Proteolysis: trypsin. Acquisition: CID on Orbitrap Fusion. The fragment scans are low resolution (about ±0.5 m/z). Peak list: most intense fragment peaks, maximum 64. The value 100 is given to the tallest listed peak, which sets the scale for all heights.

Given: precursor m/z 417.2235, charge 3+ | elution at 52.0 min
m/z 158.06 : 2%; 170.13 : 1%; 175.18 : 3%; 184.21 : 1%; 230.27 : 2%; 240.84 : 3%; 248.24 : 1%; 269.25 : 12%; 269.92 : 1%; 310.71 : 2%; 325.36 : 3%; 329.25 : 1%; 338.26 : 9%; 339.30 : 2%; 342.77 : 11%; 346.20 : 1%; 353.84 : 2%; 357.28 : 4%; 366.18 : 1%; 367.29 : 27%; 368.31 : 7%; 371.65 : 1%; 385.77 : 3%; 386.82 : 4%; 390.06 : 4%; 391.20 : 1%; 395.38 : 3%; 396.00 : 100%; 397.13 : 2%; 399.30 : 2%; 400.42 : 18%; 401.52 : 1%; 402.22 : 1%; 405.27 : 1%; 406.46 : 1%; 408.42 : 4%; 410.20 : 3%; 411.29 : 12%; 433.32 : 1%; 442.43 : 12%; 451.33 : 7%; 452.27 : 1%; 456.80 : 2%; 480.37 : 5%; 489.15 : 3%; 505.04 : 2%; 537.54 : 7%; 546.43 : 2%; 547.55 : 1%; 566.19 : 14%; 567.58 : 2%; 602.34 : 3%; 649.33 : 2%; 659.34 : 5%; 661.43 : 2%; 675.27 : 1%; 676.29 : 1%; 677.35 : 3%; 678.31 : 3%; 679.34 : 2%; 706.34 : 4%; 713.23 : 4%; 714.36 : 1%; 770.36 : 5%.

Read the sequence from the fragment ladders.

Precursor m/z 417.2235 at 3+ works out to 1248.649 Da neutral mass.

Reading from the C-terminal end, the y series starts at water plus a proton (19.018):
y1 175.18: +156.16 = R
y2 338.26: +163.08 = Y
y3 451.33: +113.07 = L/I
y 770.36: +319.03 = possibly R + Y
MH+ minus the last y ion: 479.30 = possibly H + L/I, or S + Y, after taking off the terminal +229.16

Beginning at a proton (1.007), read the b ions from the N-terminus:
b1 367.29: +366.28 = H with the terminal +229.16
b2 480.37: +113.08 = L/I

Partial sequence: (+229.16)-HL(319.03 Da)LYR. L = Leu or Ile.

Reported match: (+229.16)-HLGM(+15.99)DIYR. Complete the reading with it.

- GM(+15.99)D: calculated 319.084, observed 319.03
The peptide's calculated mass is 1248.649 Da.

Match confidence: 99%
Fragment annotation:
175.18 y1
269.25 b3^2+
338.26 y2
342.77 b4^2+
357.28 y5^2+
367.29 b1
368.31 b1 isotope
385.77 y6^2+
400.42 b5^2+
411.29 precursor-18^3+
442.43 y7^2+
451.33 y3
452.27 y3 isotope
456.80 b6^2+
480.37 b2
770.36 y6